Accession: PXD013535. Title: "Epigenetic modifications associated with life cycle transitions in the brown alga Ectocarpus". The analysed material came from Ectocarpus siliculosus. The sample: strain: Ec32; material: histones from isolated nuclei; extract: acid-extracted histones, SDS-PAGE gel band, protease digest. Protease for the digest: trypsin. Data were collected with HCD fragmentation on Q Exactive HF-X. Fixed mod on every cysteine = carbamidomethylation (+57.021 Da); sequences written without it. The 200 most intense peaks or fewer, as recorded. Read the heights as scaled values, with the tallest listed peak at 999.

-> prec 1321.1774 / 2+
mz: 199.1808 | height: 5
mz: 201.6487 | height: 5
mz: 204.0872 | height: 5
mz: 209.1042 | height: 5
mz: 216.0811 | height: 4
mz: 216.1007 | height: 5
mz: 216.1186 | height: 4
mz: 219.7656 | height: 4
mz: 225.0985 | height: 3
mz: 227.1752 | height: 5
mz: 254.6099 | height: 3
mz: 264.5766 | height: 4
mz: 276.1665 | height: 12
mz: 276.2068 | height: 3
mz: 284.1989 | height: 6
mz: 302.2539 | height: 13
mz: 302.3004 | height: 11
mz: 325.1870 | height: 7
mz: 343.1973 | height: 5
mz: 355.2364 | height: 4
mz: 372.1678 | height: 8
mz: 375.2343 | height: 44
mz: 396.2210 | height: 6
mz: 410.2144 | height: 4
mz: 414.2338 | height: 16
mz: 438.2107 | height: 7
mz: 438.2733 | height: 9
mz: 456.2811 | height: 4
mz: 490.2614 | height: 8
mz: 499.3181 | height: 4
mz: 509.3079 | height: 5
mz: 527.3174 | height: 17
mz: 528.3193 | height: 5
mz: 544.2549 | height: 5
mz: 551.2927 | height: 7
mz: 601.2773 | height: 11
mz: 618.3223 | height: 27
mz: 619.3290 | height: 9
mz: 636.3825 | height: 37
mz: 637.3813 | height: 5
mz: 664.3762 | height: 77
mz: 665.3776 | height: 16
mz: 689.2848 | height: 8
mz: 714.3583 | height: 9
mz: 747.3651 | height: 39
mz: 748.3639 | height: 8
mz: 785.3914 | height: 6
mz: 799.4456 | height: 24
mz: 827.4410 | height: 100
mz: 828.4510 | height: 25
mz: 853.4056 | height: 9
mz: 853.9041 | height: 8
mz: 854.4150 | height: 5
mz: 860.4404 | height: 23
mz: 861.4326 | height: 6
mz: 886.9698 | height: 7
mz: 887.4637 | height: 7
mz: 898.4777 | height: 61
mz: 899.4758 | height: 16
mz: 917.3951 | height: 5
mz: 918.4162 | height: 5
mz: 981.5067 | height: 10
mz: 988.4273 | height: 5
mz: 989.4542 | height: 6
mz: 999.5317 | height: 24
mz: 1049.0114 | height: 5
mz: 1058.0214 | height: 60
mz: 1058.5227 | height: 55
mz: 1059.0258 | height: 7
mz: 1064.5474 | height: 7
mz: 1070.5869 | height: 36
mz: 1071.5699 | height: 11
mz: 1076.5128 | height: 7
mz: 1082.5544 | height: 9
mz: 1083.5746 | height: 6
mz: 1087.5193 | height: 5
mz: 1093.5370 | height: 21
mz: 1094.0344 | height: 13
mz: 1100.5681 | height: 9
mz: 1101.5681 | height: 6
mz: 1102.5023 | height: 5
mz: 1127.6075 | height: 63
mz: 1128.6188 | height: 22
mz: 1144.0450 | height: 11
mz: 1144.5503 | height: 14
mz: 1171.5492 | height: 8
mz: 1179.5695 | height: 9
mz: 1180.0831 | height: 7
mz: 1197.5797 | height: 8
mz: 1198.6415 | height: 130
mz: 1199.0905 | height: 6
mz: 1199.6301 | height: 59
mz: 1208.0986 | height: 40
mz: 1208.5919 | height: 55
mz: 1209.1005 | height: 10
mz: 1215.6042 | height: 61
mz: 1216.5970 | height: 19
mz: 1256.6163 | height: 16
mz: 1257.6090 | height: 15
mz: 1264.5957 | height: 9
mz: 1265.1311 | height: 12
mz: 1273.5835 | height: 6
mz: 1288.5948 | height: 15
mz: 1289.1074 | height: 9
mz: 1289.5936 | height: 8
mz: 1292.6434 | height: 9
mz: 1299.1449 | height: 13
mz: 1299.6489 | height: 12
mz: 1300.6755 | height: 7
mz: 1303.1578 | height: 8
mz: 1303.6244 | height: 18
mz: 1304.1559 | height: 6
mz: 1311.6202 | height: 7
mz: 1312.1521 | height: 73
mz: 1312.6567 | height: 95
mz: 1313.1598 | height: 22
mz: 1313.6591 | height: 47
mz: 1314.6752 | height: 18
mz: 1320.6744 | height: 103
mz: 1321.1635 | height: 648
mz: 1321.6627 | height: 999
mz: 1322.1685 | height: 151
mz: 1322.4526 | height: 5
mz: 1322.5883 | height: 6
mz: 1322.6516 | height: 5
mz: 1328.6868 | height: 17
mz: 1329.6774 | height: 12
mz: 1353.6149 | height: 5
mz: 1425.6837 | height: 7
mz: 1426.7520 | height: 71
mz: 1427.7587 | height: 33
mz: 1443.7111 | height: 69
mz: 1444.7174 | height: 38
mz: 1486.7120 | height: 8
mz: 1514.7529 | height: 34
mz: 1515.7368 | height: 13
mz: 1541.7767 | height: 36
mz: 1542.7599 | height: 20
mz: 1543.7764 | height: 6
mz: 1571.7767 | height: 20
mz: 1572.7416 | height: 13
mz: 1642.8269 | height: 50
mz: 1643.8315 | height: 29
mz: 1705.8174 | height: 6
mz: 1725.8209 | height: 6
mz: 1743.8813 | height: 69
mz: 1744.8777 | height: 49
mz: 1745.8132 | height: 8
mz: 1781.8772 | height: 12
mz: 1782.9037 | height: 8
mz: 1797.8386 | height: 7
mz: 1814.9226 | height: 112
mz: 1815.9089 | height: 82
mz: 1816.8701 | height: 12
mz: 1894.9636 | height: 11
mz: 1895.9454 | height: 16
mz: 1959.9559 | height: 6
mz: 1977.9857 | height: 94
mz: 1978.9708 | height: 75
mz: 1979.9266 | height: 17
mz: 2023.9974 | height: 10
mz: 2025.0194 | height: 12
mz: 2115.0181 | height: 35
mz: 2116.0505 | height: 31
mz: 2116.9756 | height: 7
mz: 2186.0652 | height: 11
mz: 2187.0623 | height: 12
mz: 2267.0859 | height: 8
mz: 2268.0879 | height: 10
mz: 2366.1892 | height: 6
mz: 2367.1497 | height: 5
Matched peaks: 276.1665: y2, 375.2343: y3, 490.2614: y4, 618.3223: y5, 747.3651: y6, 860.4404: y7, 1070.5869: y9, 1127.6075: y10, 1198.6415: y11, 1426.7520: y13, 1541.7767: y14, 1642.8269: y15, 1743.8813: y16, 1814.9226: y17, 1977.9857: y18, 2115.0181: y19, 1058.0214: y19^2, 2186.0652: y20, 1093.5370: y20^2, 1144.0450: y21^2, 1179.5695: y22^2, 1208.0986: y23^2, 227.1752: b2, 284.1989: b3, 355.2364: b4, 456.2811: b5, 527.3174: b6, 664.3762: b7, 827.4410: b8, 898.4777: b9, 999.5317: b10, 1100.5681: b11, 1215.6042: b12, 1328.6868: b13, 1443.7111: b14, 1514.7529: b15, 1571.7767: b16, 1781.8772: b18, 1894.9636: b19, 2023.9974: b20, 2267.0859: b22, 2366.1892: b23, 1959.9559: y18-H2O, 1049.0114: y19-H2O^2, 1199.0905: y23-H2O^2, 438.2733: b5-H2O, 509.3079: b6-H2O, 981.5067: b10-H2O, 1082.5544: b11-H2O, 1197.5797: b12-H2O, 1425.6837: b14-H2O, 199.1808: a2, 636.3825: a7, 799.4456: a8, 1543.7764: a16, 1312.1521: parent-H2O^2, 209.1042: internal AH, 343.1973: internal IGAT, 372.1678: internal AHY, 528.3193: b6 iso1, 619.3290: y5 iso1, 637.3813: a7 iso1, 665.3776: b7 iso1, 748.3639: y6 iso1, 828.4510: b8 iso1, 899.4758: b9 iso1, 1058.5227: y19^2 iso1, 1059.0258: y19^2 iso2, 1094.0344: y20^2 iso1, 1101.5681: b11 iso1, 1128.6188: y10 iso1, 1144.5503: y21^2 iso1, 1208.5919: y23^2 iso1, 1209.1005: y23^2 iso2, 1216.5970: b12 iso1, 1312.6567: parent-H2O^2 iso1, 1313.1598: parent-H2O^2 iso2, 1313.6591: parent-H2O^2 iso3, 1427.7587: y13 iso1, 1444.7174: b14 iso1, 1643.8315: y15 iso1, 1744.8777: y16 iso1, 2187.0623: y20 iso1, 2268.0879: b22 iso1
Assignment: IIGATAHYATTDLDAGPIIEQDVTR
Posterior probability: 99%
Also possible: none
Mods: none
Calculated mass: 2640.3395 Da
Precursor mass error: +0.3 ppm
Explained intensity: 46%
Bonds covered: 21 of 24
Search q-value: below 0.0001
From protein: ACT domain-containing protein (Esi_0019_0004, D8LH40)
Protein positions: 269-293
Organism: Ectocarpus siliculosus
Residues whose order the peaks leave open: P17-I18, T24-R25